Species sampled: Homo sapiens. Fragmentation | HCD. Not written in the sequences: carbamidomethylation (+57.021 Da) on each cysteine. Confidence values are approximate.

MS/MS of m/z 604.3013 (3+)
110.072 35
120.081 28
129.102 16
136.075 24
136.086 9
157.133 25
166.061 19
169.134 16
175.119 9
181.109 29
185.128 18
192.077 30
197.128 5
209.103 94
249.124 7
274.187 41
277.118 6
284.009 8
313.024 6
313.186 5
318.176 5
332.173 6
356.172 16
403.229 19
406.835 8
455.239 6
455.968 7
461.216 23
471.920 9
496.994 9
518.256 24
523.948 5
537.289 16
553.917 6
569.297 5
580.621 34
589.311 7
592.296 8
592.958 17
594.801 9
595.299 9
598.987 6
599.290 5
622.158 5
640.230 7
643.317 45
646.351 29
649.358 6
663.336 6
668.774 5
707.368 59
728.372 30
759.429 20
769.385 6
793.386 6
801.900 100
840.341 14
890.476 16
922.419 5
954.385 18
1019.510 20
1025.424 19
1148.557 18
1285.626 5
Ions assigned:
175.12,y(1)+ +R
274.19,y(2)+ +V
403.23,y(3)+ +E
518.26,y(4)+ +D
646.35,y(5)+ +K
759.43,y(6)+ +L
890.48,y(7)+ +M
1019.51,y(8)+ +E
1148.56,y(9)+ +E
1285.63,y(10)+ +H
643.32,y(10)++
728.37,y(12)++ +GI
801.90,y(13)++ +F
580.62,y(14)+++ +H
209.10,b(2)+ +AH
356.17,b(3)+ +F
663.34,b(6)+ +GIH
332.17,b(6)++
461.22,b(8)++ +EE
793.39,y(13)-NH3++
181.11,a(2)+
455.24,HFGI internal
110.07,imm(H)
120.08,imm(F)
Plausible peptides:
1. AHFGIHEEMLKDEVR, 99%
Modified residues: none
Precursor error: -0.6 ppm
Explained intensity: 58%
Bond coverage: 13 of 14